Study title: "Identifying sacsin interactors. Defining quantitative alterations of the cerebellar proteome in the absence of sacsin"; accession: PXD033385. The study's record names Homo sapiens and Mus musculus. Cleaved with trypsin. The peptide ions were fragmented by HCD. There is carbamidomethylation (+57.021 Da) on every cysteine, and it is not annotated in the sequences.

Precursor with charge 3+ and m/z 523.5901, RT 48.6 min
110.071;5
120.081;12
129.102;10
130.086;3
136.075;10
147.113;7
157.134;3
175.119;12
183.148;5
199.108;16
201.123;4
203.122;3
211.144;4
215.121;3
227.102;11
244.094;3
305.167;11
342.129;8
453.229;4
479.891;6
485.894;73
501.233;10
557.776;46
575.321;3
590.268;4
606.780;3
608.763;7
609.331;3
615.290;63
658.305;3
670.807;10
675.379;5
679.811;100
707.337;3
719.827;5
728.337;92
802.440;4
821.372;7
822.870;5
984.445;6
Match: LPEN[+0.9840]LYNDRMFR (0.99)
Calculated monoisotopic mass: 1567.7453 Da | Precursor mass error: +2.0 ppm | Explained intensity: 85% | Taxon: Homo sapiens | Precursor neutral mass: 1567.748 Da | Order taken from the database: Y6-D8, M10-F11
Peak assignments: {"imm. F": 120.081, "imm. Y": 136.075, "y1": 175.119, "a2": 183.148, "int. PE-28": 199.108, "b2": 211.144, "int. PE": 227.102, "y4(2+)": 305.167, "int. PEN[+0.9840]": 342.129, "y3": 453.229, "y11(3+)": 485.894, "y7(2+)": 501.233, "y8(2+)": 557.776, "y9-17(2+)": 606.780, "y4": 609.331, "y9(2+)": 615.290, "y10-18(2+)": 670.807, "y10(2+)": 679.811, "y11-17(2+)": 719.827, "y11(2+)": 728.337, "y6-17": 821.372}